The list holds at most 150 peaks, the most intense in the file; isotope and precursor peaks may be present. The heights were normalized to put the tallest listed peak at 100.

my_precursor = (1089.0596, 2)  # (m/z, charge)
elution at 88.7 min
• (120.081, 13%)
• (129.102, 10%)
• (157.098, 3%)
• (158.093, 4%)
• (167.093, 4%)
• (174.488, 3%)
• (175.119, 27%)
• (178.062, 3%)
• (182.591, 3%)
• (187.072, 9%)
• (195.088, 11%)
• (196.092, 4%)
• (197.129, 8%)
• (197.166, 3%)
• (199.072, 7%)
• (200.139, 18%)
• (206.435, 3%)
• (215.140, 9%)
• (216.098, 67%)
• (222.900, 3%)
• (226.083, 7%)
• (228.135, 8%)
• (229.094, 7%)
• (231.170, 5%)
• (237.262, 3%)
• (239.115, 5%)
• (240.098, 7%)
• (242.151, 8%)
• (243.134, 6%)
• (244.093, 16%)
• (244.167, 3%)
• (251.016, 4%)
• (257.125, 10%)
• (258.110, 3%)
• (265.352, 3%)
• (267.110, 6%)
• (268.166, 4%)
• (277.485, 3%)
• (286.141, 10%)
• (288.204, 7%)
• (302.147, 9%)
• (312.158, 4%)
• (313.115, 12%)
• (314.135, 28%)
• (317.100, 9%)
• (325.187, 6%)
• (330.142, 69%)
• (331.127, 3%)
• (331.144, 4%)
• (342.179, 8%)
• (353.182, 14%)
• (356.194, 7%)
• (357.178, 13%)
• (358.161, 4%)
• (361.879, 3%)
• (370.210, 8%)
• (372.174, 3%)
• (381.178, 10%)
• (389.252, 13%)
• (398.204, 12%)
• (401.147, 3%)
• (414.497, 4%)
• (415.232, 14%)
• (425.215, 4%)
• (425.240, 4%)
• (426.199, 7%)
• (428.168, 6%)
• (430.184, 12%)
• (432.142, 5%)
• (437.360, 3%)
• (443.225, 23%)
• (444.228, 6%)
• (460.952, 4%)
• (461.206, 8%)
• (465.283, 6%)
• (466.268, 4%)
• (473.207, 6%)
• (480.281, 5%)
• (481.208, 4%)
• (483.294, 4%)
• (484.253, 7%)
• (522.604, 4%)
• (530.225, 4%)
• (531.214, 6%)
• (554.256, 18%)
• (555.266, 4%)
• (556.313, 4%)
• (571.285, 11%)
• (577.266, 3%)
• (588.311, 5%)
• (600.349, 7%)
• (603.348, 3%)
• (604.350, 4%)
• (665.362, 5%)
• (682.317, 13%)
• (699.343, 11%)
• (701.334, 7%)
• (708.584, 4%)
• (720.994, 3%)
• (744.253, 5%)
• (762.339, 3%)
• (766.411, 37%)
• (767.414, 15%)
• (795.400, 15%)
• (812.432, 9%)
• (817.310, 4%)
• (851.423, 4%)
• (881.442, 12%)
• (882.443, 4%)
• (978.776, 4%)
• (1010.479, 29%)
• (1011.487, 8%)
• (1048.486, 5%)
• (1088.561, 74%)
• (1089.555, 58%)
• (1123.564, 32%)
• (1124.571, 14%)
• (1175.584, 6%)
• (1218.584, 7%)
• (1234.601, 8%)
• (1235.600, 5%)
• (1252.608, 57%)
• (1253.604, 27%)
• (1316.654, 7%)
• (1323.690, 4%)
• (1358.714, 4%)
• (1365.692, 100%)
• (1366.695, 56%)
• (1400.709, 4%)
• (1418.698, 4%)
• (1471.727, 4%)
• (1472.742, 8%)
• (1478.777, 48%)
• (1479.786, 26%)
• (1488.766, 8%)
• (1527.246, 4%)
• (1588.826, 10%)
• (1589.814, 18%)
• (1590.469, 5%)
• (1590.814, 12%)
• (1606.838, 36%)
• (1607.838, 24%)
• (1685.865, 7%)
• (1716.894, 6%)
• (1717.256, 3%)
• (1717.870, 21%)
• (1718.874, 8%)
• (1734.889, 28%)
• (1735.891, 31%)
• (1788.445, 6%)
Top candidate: TNNIQQIIEIEDTFETLR
Probability correct: 99%
Modified residues: none; Elemental formula: C94H153N25O34; Calculated monoisotopic mass: 2176.1012 Da; Mass error: +1.6 ppm; Intensity explained: 65%; Source protein: Transforming growth factor-beta-induced protein ig-h3 (TGFBI, Q15582)
Assigned peaks:
120.081,Imm-F
158.093,y1-NH3
175.119,y1
197.129,internal TL-H2O
199.072,b2-NH3
200.139,internal NI-CO
215.140,internal TL
216.098,b2
228.135,internal NI
229.094,internal NN
242.151,internal IQ
243.134,internal IE
257.125,internal QQ
288.204,y2
302.147,a3
313.115,b3-NH3
330.142,b3
331.144,b3 M+1
342.179,internal NNI
356.194,internal NIQ
358.161,internal IED
370.210,internal IQQ
372.174,internal EIE
389.252,y3
415.232,a4
425.215,b4-H2O
426.199,b4-NH3
443.225,b4
444.228,b4 M+1
483.294,internal IQQI
484.253,internal NIQQ
554.256,b5-NH3
571.285,b5
665.362,y5
682.317,b6-NH3
699.343,b6
766.411,y6
767.414,y6 M+1
795.400,b7-NH3
812.432,b7
881.442,y7
882.443,y7 M+1
1010.479,y8
1011.487,y8 M+1
1123.564,y9
1124.571,y9 M+1
1234.601,y10-H2O
1235.600,y10-H2O M+1
1252.608,y10
1253.604,y10 M+1
1365.692,y11
1366.695,y11 M+1
1478.777,y12
1479.786,y12 M+1
1588.826,y13-H2O
1589.814,y13-NH3
1590.814,y13-NH3 M+1
1606.838,y13
1607.838,y13 M+1
1716.894,y14-H2O
1717.870,y14-NH3
1718.874,y14-NH3 M+1
1734.889,y14
1735.891,y14 M+1

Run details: organism=Homo sapiens. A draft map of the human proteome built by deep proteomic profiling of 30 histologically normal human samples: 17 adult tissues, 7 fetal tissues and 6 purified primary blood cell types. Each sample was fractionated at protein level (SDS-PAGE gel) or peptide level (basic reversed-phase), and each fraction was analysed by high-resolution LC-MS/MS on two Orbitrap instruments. Experimental condition: clinical group: histologically normal; time: fetal; material: liver; extract: basic reversed-phase peptide fractionation; method: basic reversed-phase fractionation, LTQ Orbitrap Elite; fraction: 08. Fragmentation by HCD.